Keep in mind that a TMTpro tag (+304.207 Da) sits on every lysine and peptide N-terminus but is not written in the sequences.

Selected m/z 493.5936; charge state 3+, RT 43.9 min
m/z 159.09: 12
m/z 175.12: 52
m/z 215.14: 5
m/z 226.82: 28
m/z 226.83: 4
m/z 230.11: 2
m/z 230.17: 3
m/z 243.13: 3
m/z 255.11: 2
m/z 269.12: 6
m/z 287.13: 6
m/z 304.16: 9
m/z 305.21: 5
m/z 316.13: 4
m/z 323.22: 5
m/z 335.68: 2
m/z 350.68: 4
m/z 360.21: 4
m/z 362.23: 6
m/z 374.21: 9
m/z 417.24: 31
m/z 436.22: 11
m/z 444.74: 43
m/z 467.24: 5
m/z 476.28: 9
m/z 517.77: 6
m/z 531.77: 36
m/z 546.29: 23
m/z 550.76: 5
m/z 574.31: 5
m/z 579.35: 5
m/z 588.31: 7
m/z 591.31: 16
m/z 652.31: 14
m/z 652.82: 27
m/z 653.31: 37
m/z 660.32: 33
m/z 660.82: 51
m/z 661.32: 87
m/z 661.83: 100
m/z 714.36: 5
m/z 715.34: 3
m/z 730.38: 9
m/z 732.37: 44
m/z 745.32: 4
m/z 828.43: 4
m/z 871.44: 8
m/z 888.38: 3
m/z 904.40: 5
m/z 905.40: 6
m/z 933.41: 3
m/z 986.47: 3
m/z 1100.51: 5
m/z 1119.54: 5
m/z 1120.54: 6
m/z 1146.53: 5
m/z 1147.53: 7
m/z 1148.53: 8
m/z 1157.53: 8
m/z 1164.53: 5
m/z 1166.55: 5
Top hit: GNDRWEIER
Confidence in the match: 99%
Lower-ranked matches: nothing close
Formula: C57[13C]7H100N18[15N]2O20
Residues the ladder does not order: none
Fragment annotation:
immonium W	159.09
y1	175.12
EI-CO internal	215.14
EI internal	243.13
y2-NH3	287.13
y2	304.16
tag ion	305.21
WE internal	316.13
b1	362.23
b4++	374.21
y3	417.24
y6-NH3++	436.22
y6++	444.74
b5++	467.24
b2	476.28
b6++	531.77
y4	546.29
y8-NH3++	550.76
b7++	588.31
b3	591.31
y5-H2O	714.36
y5-NH3	715.34
b4-NH3	730.38
y5	732.37
y6-NH3	871.44
y7-NH3	986.47
y8-NH3	1100.51

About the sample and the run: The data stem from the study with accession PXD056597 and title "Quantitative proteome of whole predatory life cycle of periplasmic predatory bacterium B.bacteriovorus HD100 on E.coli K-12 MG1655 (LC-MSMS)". Sample organism: Bdellovibrio bacteriovorus HD100. Protein digestion was performed with trypsin. MS used: Orbitrap Fusion Lumos.